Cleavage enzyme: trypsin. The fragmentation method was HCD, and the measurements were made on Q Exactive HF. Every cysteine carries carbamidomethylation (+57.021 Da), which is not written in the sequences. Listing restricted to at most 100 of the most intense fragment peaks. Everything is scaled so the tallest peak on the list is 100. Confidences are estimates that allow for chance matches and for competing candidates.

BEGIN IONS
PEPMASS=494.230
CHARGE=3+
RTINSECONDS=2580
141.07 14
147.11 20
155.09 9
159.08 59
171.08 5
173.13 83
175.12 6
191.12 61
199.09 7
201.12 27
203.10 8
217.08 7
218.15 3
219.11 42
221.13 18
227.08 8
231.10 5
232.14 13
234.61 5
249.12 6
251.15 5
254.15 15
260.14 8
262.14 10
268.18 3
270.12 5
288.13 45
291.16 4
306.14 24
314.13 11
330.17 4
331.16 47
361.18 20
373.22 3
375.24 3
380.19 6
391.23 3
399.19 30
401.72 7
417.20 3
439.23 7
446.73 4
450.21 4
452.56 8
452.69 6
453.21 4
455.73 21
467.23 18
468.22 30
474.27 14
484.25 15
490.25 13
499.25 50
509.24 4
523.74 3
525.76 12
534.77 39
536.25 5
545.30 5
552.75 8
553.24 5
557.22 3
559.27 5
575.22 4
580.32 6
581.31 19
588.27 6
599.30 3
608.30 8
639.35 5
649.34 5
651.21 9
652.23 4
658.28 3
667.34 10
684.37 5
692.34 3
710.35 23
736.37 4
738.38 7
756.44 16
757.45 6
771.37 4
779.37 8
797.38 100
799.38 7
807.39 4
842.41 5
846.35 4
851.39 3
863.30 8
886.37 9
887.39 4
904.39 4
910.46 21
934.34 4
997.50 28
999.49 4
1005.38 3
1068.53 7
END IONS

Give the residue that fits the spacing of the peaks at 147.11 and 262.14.
The two peaks differ by 115.03; this matches aspartate (D), residue mass 115.03.

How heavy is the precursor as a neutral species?
Take the m/z, subtract 1.00728, multiply what remains by 3, and you get 1479.668 Da.

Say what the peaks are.
ion	m/z
y1	147.11
y2	262.14
y4	575.22
y7(2+)	452.69
y8(2+)	509.24
y9(2+)	552.75
y10(2+)	588.27
b2	159.08
b3	306.14
y4-18	557.22
y7-18	886.37
b2-18	141.07
b3-18	288.13

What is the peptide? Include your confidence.
GTFASLSELH[Oxidation]CDK (90%)

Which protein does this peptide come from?
Hemoglobin subunit beta-2 (Hbb-b2, P02089), residues 84 to 96 (other genes whose proteins hold it: 5).

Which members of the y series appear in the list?
y1, y2, y4, y7, y8, y9 and y10.

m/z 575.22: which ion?
m/z 575.22 is assigned as y4, that is, the last 4 residues (HCDK), charge 1+.

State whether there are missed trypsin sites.
No missed sites.